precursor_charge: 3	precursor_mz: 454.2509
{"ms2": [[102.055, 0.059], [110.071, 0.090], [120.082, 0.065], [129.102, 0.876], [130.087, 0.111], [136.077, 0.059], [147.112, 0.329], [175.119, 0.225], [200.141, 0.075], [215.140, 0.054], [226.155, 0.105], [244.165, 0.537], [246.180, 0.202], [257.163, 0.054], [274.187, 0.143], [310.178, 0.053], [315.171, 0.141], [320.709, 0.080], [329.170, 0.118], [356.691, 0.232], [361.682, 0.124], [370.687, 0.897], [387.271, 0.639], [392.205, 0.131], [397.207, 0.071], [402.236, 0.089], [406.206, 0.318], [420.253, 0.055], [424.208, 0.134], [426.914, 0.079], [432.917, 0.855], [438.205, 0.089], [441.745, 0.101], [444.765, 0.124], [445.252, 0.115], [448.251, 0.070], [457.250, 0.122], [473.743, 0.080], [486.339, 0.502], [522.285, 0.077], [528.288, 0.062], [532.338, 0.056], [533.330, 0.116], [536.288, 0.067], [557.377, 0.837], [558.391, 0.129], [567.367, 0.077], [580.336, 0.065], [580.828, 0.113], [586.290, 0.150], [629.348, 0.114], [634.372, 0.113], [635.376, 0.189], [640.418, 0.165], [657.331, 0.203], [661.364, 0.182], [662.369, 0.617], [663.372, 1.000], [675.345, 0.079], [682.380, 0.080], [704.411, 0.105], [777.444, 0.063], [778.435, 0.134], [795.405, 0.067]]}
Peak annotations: 175.119: y(1), 274.187: y(2), 387.271: y(3), 486.339: y(4), 557.377: y(5), 704.411: y(6), 457.250: b(4), 586.290: b(5), 657.331: b(6), 329.170: b(6)^2+, 438.205: b(8)^2+, 257.163: y(2)-NH3, 640.418: y(6)-CH4SO, 432.917: parent-CH4SO^3+, 448.251: parent-H2O^3+, 102.055: imm E
Match: GRKDEAM[Oxidation]AVLVR, high, 99%
PTMs: oxidation on M7; Precursor error: +1.2 ppm; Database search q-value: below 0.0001; Protein: General substrate transporter (Amuc_0419, B2UNE5); Protein positions: 226-237; Organism: Akkermansia muciniphila; Observed mass: 1359.731 Da

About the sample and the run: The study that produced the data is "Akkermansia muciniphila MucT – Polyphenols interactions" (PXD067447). The material is from Akkermansia muciniphila ATCC BAA-835. Protein digestion was performed with trypsin. Fragmentation was carried out by HCD, with Orbitrap Exploris 480 as the instrument.